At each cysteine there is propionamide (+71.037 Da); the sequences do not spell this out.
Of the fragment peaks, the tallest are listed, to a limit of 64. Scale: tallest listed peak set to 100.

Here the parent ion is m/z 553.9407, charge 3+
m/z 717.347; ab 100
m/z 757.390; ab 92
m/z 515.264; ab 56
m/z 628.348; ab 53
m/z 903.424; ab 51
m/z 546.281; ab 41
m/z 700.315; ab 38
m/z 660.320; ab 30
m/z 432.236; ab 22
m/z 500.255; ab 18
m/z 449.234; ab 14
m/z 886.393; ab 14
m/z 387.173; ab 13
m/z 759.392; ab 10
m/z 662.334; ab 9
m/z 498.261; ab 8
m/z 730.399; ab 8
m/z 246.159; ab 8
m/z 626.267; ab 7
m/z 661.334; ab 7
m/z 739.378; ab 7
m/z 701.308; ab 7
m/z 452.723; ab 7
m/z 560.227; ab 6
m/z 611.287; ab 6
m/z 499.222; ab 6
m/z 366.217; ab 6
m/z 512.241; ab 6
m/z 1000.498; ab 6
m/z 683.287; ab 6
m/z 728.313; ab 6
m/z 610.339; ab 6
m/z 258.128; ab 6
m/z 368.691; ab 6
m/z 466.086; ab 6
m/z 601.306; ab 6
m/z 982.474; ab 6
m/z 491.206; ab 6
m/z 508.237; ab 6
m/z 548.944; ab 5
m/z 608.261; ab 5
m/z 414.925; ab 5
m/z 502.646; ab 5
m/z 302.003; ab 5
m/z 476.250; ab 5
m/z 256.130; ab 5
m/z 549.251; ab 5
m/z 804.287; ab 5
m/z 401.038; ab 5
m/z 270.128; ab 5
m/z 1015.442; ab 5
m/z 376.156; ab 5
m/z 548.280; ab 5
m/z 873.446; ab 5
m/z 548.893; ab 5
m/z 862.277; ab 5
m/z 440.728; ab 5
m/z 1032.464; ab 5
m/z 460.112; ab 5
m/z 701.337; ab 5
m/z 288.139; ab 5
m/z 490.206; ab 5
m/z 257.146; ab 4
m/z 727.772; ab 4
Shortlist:
#1 KPGTMIEWGNNWAR (confidence 0.99)
Modifications: none; Elemental formula: C74H110N22O20S; Matched intensity: 70%; Cleavages seen: 8 of 13; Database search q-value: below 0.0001; From protein: Protein NipSnap homolog 1 (NIPSNAP1, Q9BPW8); Residues: 193-206; Species: Homo sapiens; Residues the ladder does not order: K1-M5, A13-R14
Identified fragments:
m/z 717.347; ab 100; assignment y6
m/z 757.390; ab 92; assignment b7
m/z 515.264; ab 56; assignment b5
m/z 628.348; ab 53; assignment b6
m/z 903.424; ab 51; assignment y7
m/z 546.281; ab 41; assignment y4
m/z 700.315; ab 38; assignment y6-NH3
m/z 660.320; ab 30; assignment y5
m/z 432.236; ab 22; assignment y3
m/z 500.255; ab 18; assignment internal-PGTMI
m/z 449.234; ab 14; assignment unknown
m/z 886.393; ab 14; assignment y7-NH3
m/z 387.173; ab 13; assignment internal-PGTM
m/z 759.392; ab 10; assignment unknown
m/z 662.334; ab 9; assignment unknown
m/z 498.261; ab 8; assignment unknown
m/z 730.399; ab 8; assignment unknown
m/z 246.159; ab 8; assignment y2
m/z 626.267; ab 7; assignment unknown
m/z 661.334; ab 7; assignment unknown
m/z 739.378; ab 7; assignment b7-H2O
m/z 701.308; ab 7; assignment unknown
m/z 452.723; ab 7; assignment unknown
m/z 560.227; ab 6; assignment unknown
m/z 611.287; ab 6; assignment unknown
m/z 499.222; ab 6; assignment unknown
m/z 366.217; ab 6; assignment b4-H2O
m/z 512.241; ab 6; assignment unknown
m/z 1000.498; ab 6; assignment b9
m/z 683.287; ab 6; assignment unknown
m/z 728.313; ab 6; assignment unknown
m/z 610.339; ab 6; assignment b6-H2O
m/z 258.128; ab 6; assignment unknown
m/z 368.691; ab 6; assignment unknown
m/z 466.086; ab 6; assignment unknown
m/z 601.306; ab 6; assignment unknown
m/z 982.474; ab 6; assignment b9-H2O
m/z 491.206; ab 6; assignment unknown
m/z 508.237; ab 6; assignment unknown
m/z 548.944; ab 5; assignment unknown
m/z 608.261; ab 5; assignment unknown
m/z 414.925; ab 5; assignment unknown
m/z 502.646; ab 5; assignment unknown
m/z 302.003; ab 5; assignment unknown
m/z 476.250; ab 5; assignment unknown
m/z 256.130; ab 5; assignment internal-PGT
m/z 549.251; ab 5; assignment b10-NH3++
m/z 804.287; ab 5; assignment unknown
m/z 401.038; ab 5; assignment unknown
m/z 270.128; ab 5; assignment unknown
m/z 1015.442; ab 5; assignment y8-NH3
m/z 376.156; ab 5; assignment unknown
m/z 548.280; ab 5; assignment unknown
m/z 873.446; ab 5; assignment unknown
m/z 548.893; ab 5; assignment unknown
m/z 862.277; ab 5; assignment unknown
m/z 440.728; ab 5; assignment unknown
m/z 1032.464; ab 5; assignment y8
m/z 460.112; ab 5; assignment unknown
m/z 701.337; ab 5; assignment unknown
m/z 288.139; ab 5; assignment unknown
m/z 490.206; ab 5; assignment unknown
m/z 257.146; ab 4; assignment unknown
m/z 727.772; ab 4; assignment unknown

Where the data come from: Organism of origin: Homo sapiens. The sample: material: cerebral cortex; clinical group: chronic traumatic encephalopathy; extract: sarkosyl-insoluble fraction. Proteolysis was carried out with trypsin. Spectra were acquired on timsTOF Pro.